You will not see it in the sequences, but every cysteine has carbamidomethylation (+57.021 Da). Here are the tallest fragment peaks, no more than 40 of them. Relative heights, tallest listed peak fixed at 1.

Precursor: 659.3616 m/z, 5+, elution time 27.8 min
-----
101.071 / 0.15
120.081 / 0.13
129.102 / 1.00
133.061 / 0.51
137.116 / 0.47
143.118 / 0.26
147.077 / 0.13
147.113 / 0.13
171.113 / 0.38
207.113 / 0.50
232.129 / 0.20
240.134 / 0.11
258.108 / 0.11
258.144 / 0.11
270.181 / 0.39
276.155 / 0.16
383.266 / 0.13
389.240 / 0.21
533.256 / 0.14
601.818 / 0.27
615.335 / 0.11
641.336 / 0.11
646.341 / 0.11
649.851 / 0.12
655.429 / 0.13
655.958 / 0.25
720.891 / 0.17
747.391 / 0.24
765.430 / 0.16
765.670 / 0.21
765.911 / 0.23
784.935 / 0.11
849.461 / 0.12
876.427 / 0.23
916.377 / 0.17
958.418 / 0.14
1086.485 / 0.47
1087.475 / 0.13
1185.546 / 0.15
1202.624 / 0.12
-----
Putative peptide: SFDKAKLKKTETQEKNTLPTKETIEQEK
P(correct): 90%
Formula: C143H242N38O50 | Monoisotopic mass: 3291.7562 Da | Share of listed intensity explained: 45% | Bond coverage: 8 of 27 | Taxon: Homo sapiens
Ions assigned:
-----
101.071 / 0.15 [imm. Q]
120.081 / 0.13 [imm. F]
129.102 / 1.00 [y1-18]
133.061 / 0.51 [?]
137.116 / 0.47 [?]
143.118 / 0.26 [?]
147.077 / 0.13 [?]
147.113 / 0.13 [y1]
171.113 / 0.38 [?]
207.113 / 0.50 [a2]
232.129 / 0.20 [?]
240.134 / 0.11 [?]
258.108 / 0.11 [?]
258.144 / 0.11 [y2-18]
270.181 / 0.39 [?]
276.155 / 0.16 [y2]
383.266 / 0.13 [?]
389.240 / 0.21 [?]
533.256 / 0.14 [y4]
601.818 / 0.27 [y10^2+]
615.335 / 0.11 [?]
641.336 / 0.11 [?]
646.341 / 0.11 [y5]
649.851 / 0.12 [y11-17^2+]
655.429 / 0.13 [?]
655.958 / 0.25 [p-17^5+]
720.891 / 0.17 [?]
747.391 / 0.24 [y6]
765.430 / 0.16 [?]
765.670 / 0.21 [?]
765.911 / 0.23 [y13^2+]
784.935 / 0.11 [?]
849.461 / 0.12 [b22^3+]
876.427 / 0.23 [y7]
916.377 / 0.17 [?]
958.418 / 0.14 [?]
1086.485 / 0.47 [?]
1087.475 / 0.13 [?]
1185.546 / 0.15 [?]
1202.624 / 0.12 [y10]
-----

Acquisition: Sample species: Homo sapiens. Recorded for this sample: material: cell lysate; method: SILAC, Q Exactive; silac pair: MCF-10A vs MCF-7. The method of fragmentation was HCD.